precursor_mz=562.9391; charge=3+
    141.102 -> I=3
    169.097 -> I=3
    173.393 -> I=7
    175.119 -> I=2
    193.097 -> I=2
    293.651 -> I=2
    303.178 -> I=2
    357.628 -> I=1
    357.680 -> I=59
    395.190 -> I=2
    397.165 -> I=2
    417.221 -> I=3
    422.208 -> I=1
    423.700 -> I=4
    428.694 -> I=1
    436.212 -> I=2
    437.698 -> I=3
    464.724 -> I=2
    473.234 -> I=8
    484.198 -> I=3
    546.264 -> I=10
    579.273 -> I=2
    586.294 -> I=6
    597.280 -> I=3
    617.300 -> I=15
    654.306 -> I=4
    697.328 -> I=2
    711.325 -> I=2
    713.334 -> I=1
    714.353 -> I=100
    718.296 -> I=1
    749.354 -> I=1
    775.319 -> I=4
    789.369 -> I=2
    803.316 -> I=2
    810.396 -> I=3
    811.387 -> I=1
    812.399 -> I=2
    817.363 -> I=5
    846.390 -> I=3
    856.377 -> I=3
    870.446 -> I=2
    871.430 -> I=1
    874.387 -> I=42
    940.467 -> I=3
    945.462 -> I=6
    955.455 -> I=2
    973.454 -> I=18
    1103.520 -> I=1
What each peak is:
175.119 y1
303.178 y2
417.221 y3
546.264 y4
617.300 y5
714.353 y6
357.680 y6++
870.446 y8
397.165 b3
484.198 b4
597.280 b5
654.306 b6
817.363 b7
874.387 b8
437.698 b8++
973.454 b9
697.328 y6-NH3
579.273 b5-H2O
856.377 b8-H2O
428.694 b8-H2O++
789.369 a7
846.390 a8
945.462 a9
141.102 internal PA-CO
169.097 internal PA
Leading candidate: VC[Carbamidomethyl]HSLGYGVPAENQR [99%]
Formula: C71H111N23O23S
Intensity explained: 83%
Backbone bonds with an ion: 12 of 14
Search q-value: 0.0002
Protein match: Uncharacterized protein (FEAC_07730, A0A0D8FWN4)
Protein's organism: Ferrimicrobium acidiphilum
Order not shown by the fragments: V1-H3

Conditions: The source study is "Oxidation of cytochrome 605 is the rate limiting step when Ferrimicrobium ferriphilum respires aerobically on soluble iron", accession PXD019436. The material is from Ferrimicrobium acidiphilum DSM 19497. Sample conditions: run type: fraction series; strain: DSM 19497; material: cells; fraction: basic reverse phase fraction 07. The proteins were cleaved with trypsin. Precursors were fragmented using HCD; instrument: Orbitrap Fusion.